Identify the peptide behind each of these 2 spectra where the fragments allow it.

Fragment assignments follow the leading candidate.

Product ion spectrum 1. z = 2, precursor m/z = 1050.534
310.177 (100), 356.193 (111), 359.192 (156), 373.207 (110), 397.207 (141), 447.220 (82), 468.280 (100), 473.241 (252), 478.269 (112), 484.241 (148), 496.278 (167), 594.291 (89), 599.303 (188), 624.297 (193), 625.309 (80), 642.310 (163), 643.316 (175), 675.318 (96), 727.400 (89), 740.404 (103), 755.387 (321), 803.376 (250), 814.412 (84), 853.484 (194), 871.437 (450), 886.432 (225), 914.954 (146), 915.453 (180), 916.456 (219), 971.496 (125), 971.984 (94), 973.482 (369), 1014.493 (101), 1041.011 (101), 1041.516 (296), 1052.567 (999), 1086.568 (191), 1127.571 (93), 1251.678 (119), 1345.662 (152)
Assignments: [(310.177, "y2"), (359.192, "b4"), (397.207, "internal PDAI"), (473.241, "y3"), (599.303, "y10-NH3^2+"), (624.297, "b7-H2O"), (642.310, "b7"), (675.318, "y5"), (727.400, "a8"), (755.387, "b8"), (803.376, "y6"), (871.437, "y15^2+"), (886.432, "b9"), (914.954, "y16^2+"), (915.453, "y16^2+ isotope"), (916.456, "y7"), (971.496, "y17^2+"), (973.482, "y8"), (1014.493, "b10"), (1041.516, "precursor-H2O^2+"), (1086.568, "y9"), (1127.571, "b11"), (1345.662, "y11")]
Match: SALSPDAIMQLGIQMAYYK, uncertain, 50%; else SALSPDAIMQIGIQMAYYK, uncertain, 50%
The sequence fits with Ile and with Leu.
Observed mass: 2099.053 Da

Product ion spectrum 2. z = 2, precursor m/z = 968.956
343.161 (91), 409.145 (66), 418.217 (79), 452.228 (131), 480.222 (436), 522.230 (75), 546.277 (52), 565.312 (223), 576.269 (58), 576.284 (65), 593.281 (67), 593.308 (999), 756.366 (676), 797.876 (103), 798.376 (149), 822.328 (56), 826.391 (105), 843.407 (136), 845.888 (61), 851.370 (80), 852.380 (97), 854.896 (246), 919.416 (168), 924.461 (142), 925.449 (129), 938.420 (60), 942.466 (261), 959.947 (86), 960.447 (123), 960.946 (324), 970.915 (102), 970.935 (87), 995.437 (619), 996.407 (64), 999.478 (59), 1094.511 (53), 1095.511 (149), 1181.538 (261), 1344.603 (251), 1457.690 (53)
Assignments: [(343.161, "b3"), (418.217, "y3"), (452.228, "a4"), (480.222, "b4"), (546.277, "y4"), (565.312, "a5"), (576.284, "b5-NH3"), (593.308, "b5"), (756.366, "b6"), (797.876, "y14^2+"), (798.376, "y14^2+ isotope"), (843.407, "b7"), (845.888, "y15-H2O^2+"), (851.370, "y7"), (854.896, "y15^2+"), (919.416, "y16^2+"), (924.461, "b8-H2O"), (925.449, "b8-NH3"), (938.420, "y8"), (942.466, "b8"), (959.947, "precursor-H2O^2+"), (960.447, "precursor-NH3^2+"), (995.437, "y9"), (999.478, "b9"), (1094.511, "y10"), (1181.538, "y11"), (1344.603, "y12"), (1457.690, "y13")]
Match: VENHIYSVGSSSMQGWR, uncertain, 50%; else VENHLYSVGSSSMQGWR, uncertain, 50%
The sequence fits with Ile and with Leu.
Observed mass: 1935.897 Da

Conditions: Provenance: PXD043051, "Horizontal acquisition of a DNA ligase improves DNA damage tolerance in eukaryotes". In terms of species, the sample is from Adineta vaga. Enzyme used for proteolysis: trypsin. Spectra were acquired on timsTOF Pro.